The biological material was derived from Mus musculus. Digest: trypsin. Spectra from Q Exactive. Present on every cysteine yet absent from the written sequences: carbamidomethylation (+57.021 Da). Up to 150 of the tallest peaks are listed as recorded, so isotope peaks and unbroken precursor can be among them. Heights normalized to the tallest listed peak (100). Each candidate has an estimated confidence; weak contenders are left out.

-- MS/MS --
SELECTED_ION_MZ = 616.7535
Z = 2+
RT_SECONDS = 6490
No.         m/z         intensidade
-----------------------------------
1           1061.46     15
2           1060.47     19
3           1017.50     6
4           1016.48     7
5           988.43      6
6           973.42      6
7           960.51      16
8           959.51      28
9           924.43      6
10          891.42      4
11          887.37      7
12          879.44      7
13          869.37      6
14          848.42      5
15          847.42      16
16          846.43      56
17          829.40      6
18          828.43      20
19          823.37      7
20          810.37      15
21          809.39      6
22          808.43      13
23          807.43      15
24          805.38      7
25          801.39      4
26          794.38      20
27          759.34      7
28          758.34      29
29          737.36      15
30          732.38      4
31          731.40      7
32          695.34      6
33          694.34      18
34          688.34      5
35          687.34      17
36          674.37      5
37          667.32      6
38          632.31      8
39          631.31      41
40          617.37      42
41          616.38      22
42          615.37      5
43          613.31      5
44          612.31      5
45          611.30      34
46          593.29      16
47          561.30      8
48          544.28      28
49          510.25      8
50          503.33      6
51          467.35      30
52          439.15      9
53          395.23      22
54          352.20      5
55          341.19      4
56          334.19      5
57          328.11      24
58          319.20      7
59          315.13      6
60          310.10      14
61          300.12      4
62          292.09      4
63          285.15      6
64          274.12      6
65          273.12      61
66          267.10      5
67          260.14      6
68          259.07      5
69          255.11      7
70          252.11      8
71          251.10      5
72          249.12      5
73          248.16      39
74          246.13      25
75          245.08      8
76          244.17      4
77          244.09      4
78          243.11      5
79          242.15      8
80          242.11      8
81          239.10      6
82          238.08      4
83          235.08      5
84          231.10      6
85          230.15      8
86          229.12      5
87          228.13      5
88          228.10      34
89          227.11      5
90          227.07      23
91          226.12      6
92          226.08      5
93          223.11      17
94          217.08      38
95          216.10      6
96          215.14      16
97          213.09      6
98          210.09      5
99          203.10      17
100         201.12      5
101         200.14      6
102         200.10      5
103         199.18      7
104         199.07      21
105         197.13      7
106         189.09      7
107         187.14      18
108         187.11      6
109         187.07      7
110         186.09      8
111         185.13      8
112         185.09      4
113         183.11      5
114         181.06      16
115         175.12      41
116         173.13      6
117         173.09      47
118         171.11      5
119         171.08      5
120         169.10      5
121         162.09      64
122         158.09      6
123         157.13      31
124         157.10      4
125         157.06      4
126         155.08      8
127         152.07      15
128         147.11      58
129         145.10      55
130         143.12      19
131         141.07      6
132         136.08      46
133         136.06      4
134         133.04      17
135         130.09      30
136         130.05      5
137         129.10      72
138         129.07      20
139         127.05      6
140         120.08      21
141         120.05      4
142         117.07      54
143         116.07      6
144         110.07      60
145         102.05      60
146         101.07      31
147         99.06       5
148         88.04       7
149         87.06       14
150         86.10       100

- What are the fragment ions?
  147.11 [y1]; 248.16 [y2]; 395.23 [y3]; 510.25 [y4]; 611.30 [y5]; 758.34 [y6]; 887.37 [y7]; 988.43 [y8]; 245.08 [b2]; 129.10 [y1-H2O]; 130.09 [y1-NH3]; 230.15 [y2-H2O]; 593.29 [y5-H2O]; 694.34 [y6-CH4SO]; 869.37 [y7-H2O]; 924.43 [y8-CH4SO]; 227.07 [b2-H2O]; 328.11 [b3-H2O]; 102.05 [a1]; 217.08 [a2]; 88.04 [imm D]; 120.08 [imm F]; 612.31 [y5 iso1]; 695.34 [y6-CH4SO iso1]; 759.34 [y6 iso1]

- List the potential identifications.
  EDTEM[Oxidation]TDFTK
Estimated probability: 0.99
Other candidates: none